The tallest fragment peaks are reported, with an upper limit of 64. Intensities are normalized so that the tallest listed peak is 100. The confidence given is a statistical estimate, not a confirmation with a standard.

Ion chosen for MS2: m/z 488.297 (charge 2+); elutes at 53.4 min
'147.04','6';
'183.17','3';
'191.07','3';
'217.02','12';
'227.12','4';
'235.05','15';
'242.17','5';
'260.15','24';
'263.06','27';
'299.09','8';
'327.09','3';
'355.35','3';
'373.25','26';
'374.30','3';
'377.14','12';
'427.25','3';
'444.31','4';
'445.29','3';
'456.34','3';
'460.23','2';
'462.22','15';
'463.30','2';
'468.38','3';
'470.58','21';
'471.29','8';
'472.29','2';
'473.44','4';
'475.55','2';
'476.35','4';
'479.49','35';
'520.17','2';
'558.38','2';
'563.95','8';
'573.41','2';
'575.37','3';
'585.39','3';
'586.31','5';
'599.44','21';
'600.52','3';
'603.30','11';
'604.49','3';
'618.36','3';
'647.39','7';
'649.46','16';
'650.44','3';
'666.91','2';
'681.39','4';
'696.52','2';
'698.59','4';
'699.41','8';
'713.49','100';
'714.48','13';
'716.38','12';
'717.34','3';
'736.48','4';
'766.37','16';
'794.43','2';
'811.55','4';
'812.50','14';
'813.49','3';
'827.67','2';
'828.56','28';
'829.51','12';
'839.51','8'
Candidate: FDNILIIK [99%]
Modifications: none
Intensity explained: 69%
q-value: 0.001
Precursor neutral mass: 974.579 Da
Annotated peaks: 147.04: y1, 235.05: a2, 242.17: y2-H2O, 260.15: y2, 263.06: b2, 355.35: y3-H2O, 373.25: y3, 374.30: y3 isotope, 377.14: b3, 462.22: a4, 468.38: y4-H2O, 479.49: parent-H2O(2+), 585.39: b5-H2O, 586.31: b5-NH3, 599.44: y5, 600.52: y5 isotope, 603.30: b5, 604.49: b5 isotope, 696.52: y6-NH3, 699.41: b6-NH3, 713.49: y6, 714.48: y6 isotope, 716.38: b6, 717.34: b6 isotope, 812.50: b7-NH3, 813.49: b7-NH3 isotope, 828.56: y7, 829.51: b7

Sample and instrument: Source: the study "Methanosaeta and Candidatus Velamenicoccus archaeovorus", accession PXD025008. Proteins were digested with trypsin. Spectra from LTQ Orbitrap Velos, fragmentation method CID. Fragment masses are of low resolution, good to about 0.5 m/z.